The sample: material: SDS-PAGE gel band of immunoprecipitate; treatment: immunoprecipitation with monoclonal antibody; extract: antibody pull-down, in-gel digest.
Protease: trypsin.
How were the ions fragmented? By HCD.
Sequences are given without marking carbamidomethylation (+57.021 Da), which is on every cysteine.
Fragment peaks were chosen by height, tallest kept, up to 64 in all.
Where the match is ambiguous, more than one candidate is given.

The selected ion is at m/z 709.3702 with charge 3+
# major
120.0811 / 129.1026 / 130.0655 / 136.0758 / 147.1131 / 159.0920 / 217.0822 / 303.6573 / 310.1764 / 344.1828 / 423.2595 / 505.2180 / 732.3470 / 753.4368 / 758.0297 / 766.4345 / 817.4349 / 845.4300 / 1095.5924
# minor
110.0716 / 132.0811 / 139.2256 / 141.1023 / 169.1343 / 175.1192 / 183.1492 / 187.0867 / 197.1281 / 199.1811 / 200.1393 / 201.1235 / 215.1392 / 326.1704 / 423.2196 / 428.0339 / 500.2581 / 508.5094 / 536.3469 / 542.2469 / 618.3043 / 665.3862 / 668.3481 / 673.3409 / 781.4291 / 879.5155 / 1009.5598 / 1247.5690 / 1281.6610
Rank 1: RSM(ox)NINLWSEITELLYK [99%]
Monoisotopic mass: 2125.0878 Da | Precursor mass error: +0.5 ppm | Share of listed intensity explained: 73% | Order not shown by the fragments: R1-N4, S9-E10
Interpreted peaks:
129.10,y1-18
136.08,Imm-Y
147.11,y1
159.09,Imm-W
187.09,b3-18^2
197.13,internal IT-18
215.14,internal IT
217.08,internal SE
310.18,y2
326.17,internal EIT-18
344.18,internal EIT
423.22,b7^2
423.26,y3
505.22,b4
536.35,y4
618.30,b5
665.39,y5
668.35,b6-64
732.35,b6
766.43,y6
781.43,b7-64
817.43,a7
845.43,b7
879.52,y7
1095.59,y9
1247.57,b10
1281.66,y10